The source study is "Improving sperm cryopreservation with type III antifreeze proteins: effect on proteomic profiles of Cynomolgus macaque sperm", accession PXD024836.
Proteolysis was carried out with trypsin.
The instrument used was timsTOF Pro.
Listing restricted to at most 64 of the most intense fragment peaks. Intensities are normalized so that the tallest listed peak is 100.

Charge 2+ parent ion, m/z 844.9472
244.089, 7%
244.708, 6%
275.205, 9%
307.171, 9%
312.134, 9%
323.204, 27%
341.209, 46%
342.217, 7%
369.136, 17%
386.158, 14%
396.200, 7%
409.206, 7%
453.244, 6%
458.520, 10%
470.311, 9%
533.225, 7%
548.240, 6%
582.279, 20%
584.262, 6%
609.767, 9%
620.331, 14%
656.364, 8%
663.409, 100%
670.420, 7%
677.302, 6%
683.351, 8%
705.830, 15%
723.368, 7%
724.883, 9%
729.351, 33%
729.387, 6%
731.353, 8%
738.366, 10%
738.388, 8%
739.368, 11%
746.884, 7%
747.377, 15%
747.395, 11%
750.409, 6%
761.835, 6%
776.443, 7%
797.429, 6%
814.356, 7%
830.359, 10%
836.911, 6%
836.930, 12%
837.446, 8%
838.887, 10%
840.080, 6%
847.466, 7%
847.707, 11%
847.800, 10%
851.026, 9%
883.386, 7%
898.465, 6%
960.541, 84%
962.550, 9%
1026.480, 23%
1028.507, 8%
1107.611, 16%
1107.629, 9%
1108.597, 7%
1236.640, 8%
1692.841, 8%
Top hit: PVQQEFPAEPPKPPK
Confidence: highly likely
Molecular formula: C79H121N19O22; Error: -8.0 ppm; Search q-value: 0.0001; Observed mass: 1687.880 Da; Peptide ends: one end was not made by the enzyme; Order taken from the database: P1-V2, P7-E9, P10-K12, P14-K15
Assignments: 307.171: b3-H2O+; 323.204: y3-H2O+; 341.209: y3+; 453.244: b4+; 582.279: b5+; 620.331: internal-PAEPPK; 663.409: y6+; 723.368: b13++; 729.351: b6+; 738.366: y13-NH3++; 746.884: y13++; 960.541: y9+; 1026.480: b9+; 1107.611: y10+; 1236.640: y11+